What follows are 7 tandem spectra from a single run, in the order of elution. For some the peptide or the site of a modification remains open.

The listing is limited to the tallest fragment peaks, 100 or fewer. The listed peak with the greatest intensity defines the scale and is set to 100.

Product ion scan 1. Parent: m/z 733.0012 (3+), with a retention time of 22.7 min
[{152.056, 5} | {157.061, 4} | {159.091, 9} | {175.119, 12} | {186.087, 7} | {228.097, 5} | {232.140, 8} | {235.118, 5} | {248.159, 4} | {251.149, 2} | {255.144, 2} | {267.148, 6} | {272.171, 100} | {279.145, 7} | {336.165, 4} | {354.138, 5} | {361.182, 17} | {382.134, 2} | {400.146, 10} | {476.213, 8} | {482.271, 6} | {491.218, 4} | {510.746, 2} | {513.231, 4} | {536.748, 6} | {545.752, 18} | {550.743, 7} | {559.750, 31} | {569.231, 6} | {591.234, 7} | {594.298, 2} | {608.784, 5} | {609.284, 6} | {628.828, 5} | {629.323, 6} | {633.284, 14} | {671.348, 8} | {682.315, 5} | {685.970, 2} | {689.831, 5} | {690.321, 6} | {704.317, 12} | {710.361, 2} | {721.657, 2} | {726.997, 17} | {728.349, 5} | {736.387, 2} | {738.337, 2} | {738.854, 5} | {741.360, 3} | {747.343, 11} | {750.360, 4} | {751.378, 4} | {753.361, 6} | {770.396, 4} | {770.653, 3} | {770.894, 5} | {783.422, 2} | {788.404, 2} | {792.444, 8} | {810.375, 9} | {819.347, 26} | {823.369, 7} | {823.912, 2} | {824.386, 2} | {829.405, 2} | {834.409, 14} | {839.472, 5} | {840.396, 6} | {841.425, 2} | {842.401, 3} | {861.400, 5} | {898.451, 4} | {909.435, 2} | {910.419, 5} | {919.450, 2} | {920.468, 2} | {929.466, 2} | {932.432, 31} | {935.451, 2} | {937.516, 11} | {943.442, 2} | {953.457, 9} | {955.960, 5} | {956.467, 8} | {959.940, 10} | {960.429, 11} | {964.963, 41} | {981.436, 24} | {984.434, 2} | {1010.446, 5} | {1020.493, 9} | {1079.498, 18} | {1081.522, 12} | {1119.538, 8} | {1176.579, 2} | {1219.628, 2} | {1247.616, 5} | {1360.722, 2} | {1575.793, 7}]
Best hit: [+27.9949]-IHGTDRDSAHFLDLDDEGR
How sure: 90%
Mass error: -0.6 ppm | Matched intensity: 38% | Observed mass: 2195.982 Da
Fragment annotation: [(932.432, "y8"), (559.750, "b10++"), (819.347, "y7"), (981.436, "b9"), (1079.498, "y9"), (726.997, "prec-H2O+++"), (361.182, "y3"), (633.284, "b11++"), (704.317, "y6"), (175.119, "y1"), (747.343, "b13++"), (959.940, "y17++"), (232.140, "y2"), (476.213, "y4"), (550.743, "b10-H2O++"), (823.369, "b7"), (279.145, "b2"), (591.234, "y5"), (690.321, "b6-H2O"), (609.284, "y10++ isotope"), (861.400, "b15++"), (608.784, "y10++"), (689.831, "b12++"), (491.218, "b9++"), (336.165, "b3"), (738.337, "b13-H2O++"), (251.149, "a2")]

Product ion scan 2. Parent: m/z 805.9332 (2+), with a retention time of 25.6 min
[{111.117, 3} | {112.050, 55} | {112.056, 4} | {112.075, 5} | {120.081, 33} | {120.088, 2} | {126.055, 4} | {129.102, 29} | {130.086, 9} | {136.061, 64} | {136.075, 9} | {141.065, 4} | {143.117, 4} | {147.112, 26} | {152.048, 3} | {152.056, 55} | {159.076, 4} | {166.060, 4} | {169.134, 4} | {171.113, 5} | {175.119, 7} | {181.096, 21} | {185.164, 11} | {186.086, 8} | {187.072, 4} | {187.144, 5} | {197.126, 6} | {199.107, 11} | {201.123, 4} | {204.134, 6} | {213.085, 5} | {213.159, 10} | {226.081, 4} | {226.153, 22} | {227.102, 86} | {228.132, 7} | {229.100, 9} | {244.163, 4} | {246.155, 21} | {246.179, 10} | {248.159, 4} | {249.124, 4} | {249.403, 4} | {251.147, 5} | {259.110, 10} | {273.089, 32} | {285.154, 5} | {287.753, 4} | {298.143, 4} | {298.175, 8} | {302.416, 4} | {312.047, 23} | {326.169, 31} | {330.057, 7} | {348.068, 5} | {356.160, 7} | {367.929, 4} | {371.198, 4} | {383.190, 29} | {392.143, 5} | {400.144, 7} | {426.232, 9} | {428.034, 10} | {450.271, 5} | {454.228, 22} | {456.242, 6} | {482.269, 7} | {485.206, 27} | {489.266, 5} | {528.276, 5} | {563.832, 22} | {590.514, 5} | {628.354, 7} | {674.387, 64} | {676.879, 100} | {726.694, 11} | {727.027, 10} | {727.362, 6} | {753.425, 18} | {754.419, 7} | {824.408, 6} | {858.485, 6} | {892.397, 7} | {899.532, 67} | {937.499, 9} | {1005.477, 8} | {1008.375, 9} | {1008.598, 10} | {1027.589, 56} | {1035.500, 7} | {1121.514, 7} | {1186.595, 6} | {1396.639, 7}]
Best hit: [+27.9949]-VMPEVGAPKPPSFVK
How sure: 85%
Mass error: -1.2 ppm | Matched intensity: 42% | Observed mass: 1609.852 Da
Fragment annotation: [(676.879, "y13++"), (899.532, "y8"), (674.387, "y6"), (1027.589, "y10"), (120.081, "Imm-F"), (326.169, "internal-PEV"), (129.102, "y1-H2O"), (383.190, "internal-PEVG"), (485.206, "b4"), (147.112, "y1"), (563.832, "y11++"), (454.228, "internal-PEVGA"), (259.110, "b2"), (246.179, "y2"), (130.086, "y1-NH3"), (628.354, "y12++"), (356.160, "b3"), (228.132, "internal-VGA"), (528.276, "internal-PPSFV"), (450.271, "y8++")]

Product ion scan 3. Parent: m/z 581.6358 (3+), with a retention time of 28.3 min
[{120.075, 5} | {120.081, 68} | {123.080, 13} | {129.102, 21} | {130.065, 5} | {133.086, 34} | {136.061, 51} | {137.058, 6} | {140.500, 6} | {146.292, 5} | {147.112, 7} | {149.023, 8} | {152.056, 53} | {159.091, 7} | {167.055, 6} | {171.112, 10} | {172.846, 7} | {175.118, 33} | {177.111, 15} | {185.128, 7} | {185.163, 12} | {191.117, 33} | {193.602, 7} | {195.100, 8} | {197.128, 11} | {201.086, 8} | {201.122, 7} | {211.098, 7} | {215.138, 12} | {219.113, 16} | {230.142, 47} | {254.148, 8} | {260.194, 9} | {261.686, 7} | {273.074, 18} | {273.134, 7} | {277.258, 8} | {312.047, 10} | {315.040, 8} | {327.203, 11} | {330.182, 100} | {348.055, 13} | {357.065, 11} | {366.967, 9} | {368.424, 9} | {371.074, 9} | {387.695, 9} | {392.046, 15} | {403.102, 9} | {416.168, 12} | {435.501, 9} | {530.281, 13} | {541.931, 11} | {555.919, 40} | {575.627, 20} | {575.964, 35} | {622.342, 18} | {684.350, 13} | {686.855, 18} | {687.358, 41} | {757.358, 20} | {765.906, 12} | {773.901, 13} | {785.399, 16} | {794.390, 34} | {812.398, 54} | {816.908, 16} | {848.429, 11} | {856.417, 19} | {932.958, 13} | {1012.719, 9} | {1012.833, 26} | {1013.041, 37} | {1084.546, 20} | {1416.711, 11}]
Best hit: [+27.9949]-WREALTALDAEQRR
How sure: 80%
Observed mass: 1741.886 Da
Fragment annotation: [(330.182, "y5++"), (230.142, "y3++"), (575.964, "prec-NH3+++"), (175.118, "y1"), (757.358, "y6-NH3"), (1084.546, "b9"), (575.627, "prec-H2O+++"), (856.417, "b7"), (686.855, "y12++"), (622.342, "y11++"), (785.399, "b6"), (684.350, "b5"), (530.281, "y9++"), (387.695, "y6++"), (159.091, "Imm-W")]

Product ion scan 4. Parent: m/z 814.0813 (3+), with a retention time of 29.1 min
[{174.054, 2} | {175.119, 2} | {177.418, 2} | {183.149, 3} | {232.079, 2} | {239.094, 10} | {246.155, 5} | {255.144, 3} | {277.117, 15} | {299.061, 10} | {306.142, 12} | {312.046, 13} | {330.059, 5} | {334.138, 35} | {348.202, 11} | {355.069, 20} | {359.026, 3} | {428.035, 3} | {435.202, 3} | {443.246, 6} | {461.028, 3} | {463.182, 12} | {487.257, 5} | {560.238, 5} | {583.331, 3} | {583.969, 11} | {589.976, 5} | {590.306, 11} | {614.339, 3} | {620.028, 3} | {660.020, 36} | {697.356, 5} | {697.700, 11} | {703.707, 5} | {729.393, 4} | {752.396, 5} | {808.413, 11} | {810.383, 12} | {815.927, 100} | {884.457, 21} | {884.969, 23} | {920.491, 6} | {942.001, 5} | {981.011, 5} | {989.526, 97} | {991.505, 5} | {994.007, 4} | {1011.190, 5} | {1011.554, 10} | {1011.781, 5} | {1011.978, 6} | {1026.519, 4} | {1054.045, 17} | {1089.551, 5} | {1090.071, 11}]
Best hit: [+27.9949]-SAFEPLHPVSFSLDRLETNPR
How sure: 40%
Observed mass: 2439.222 Da
Fragment annotation: [(815.927, "y14++"), (989.526, "y17++"), (334.138, "b3"), (884.457, "y15++"), (1054.045, "y18++"), (277.117, "internal-FE"), (463.182, "b4"), (810.383, "b7"), (306.142, "a3"), (348.202, "internal-PLH"), (443.246, "y7++"), (981.011, "y17-NH3++"), (560.238, "b5"), (487.257, "y4"), (729.393, "y6"), (255.144, "y2-NH3"), (175.119, "y1")]

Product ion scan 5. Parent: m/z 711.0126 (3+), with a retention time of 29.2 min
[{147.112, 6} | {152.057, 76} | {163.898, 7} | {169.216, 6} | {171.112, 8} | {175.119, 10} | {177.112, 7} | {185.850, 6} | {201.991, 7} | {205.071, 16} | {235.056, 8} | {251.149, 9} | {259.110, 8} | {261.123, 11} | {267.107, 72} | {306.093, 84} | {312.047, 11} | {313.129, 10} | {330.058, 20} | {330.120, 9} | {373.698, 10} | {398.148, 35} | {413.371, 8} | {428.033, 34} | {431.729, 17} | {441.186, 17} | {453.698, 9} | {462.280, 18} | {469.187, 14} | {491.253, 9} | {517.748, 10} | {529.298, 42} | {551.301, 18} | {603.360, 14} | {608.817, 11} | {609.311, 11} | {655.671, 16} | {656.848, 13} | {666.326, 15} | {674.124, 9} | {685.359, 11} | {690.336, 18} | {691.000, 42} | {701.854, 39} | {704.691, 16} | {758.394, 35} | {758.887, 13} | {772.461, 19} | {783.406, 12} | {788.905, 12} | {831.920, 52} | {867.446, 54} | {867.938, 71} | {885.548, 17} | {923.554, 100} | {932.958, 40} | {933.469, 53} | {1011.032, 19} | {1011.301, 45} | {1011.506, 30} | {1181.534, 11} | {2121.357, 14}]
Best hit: [+27.9949]-THMAFLADDLLEGREAGTR
How sure: 80%
Observed mass: 2130.016 Da
Fragment annotation: [(267.107, "b2"), (867.446, "y16++"), (831.920, "y15++"), (932.958, "y17++"), (701.854, "y13++"), (398.148, "b3"), (758.394, "y14++"), (551.301, "y10++"), (666.326, "y12++"), (469.187, "b4"), (608.817, "y11++"), (175.119, "y1"), (373.698, "y7++")]

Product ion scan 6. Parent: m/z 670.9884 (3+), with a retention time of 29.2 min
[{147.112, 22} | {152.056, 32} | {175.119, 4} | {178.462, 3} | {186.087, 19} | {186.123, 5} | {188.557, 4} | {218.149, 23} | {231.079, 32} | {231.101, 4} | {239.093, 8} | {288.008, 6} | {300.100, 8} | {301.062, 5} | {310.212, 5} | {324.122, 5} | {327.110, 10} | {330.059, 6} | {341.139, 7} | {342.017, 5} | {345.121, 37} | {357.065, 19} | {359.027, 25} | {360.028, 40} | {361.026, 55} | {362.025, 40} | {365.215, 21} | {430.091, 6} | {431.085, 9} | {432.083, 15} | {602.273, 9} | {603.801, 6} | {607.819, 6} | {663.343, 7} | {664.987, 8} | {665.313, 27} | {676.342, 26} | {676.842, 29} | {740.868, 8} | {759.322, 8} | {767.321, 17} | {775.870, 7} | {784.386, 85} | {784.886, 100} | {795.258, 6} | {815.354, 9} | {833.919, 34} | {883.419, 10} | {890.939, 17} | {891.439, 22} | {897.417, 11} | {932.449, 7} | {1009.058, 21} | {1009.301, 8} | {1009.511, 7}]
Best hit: [+27.9949]-MANVSEHFRDGGFGLFAK
How sure: 80%
Observed mass: 2009.943 Da
Fragment annotation: [(784.886, "y14++ isotope"), (784.386, "y14++"), (345.121, "b3"), (833.919, "y15++"), (231.079, "b2"), (676.842, "y12++ isotope"), (665.313, "prec-NH3+++"), (676.342, "y12++"), (218.149, "y2"), (891.439, "y16++ isotope"), (147.112, "y1"), (365.215, "y3"), (186.087, "internal-AN"), (767.321, "b14++"), (890.939, "y16++"), (327.110, "b3-H2O"), (815.354, "b15-NH3++"), (740.868, "y13++"), (664.987, "prec-H2O+++"), (775.870, "y14-NH3++"), (607.819, "y11++")]

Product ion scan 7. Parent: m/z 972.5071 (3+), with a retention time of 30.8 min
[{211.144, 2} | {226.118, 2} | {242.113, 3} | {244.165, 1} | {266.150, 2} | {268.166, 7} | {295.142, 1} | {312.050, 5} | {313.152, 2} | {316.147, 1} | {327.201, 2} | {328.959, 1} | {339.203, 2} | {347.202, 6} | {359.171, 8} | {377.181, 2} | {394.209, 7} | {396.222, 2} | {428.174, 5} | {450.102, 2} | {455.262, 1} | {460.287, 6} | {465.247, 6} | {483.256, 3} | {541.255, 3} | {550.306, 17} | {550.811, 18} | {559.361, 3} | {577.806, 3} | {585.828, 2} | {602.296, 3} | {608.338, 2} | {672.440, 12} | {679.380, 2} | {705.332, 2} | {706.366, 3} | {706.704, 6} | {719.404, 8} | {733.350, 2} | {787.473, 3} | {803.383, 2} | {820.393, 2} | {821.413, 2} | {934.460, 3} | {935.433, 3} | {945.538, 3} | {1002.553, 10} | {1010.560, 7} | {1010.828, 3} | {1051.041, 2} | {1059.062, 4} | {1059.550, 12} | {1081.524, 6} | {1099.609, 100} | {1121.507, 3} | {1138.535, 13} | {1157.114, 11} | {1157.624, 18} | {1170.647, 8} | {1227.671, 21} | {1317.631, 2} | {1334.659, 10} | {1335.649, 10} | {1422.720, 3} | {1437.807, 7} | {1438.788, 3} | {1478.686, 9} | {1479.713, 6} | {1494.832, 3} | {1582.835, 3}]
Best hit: [+27.9949]-YGKPQFANFGPVSGPLGAPGSADIVLTAR
How sure: 85%
Mass error: +0.6 ppm | Matched intensity: 72% | Observed mass: 2914.499 Da
Fragment annotation: [(1099.609, "y11"), (1227.671, "y13"), (550.811, "y11++ isotope"), (1157.624, "y24++"), (550.306, "y11++"), (1138.535, "b10"), (672.440, "y6"), (1002.553, "y10"), (1334.659, "b12"), (1478.686, "b14"), (719.404, "y15++"), (1170.647, "y12"), (359.171, "b3-H2O"), (268.166, "internal-GPL"), (1437.807, "y15"), (460.287, "y4"), (1081.524, "b9"), (347.202, "y3"), (1494.832, "y16"), (787.473, "y7"), (559.361, "y5"), (945.538, "y9"), (242.113, "internal-SGP"), (602.296, "b5"), (541.255, "b9++"), (934.460, "b8"), (1121.507, "b10-NH3"), (377.181, "b3"), (1317.631, "b12-NH3"), (820.393, "b7"), (705.332, "internal-PQFANF"), (803.383, "b7-NH3"), (585.828, "y12++"), (339.203, "internal-PLGA"), (226.118, "internal-PQ"), (211.144, "internal-PL"), (313.152, "internal-APGS")]

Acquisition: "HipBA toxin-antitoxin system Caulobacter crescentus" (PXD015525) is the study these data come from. Derived from Caulobacter vibrioides NA1000. Cells lysed by pressure disruption, TCA/acetone protein precipitation, Lys-C/trypsin digestion, SCX fractionation, Fe-IMAC phosphopeptide enrichment; nano-LC C18 reversed phase, Q Exactive data-dependent MS/MS, positive mode. Sample conditions: strain: NA1000; material: cells; genotype: wild type; time: exponential phase; medium: PYE; extract: SCX fraction, IMAC phosphopeptide enrichment. Protease used: trypsin. Precursors were fragmented using HCD; instrument: Q Exactive.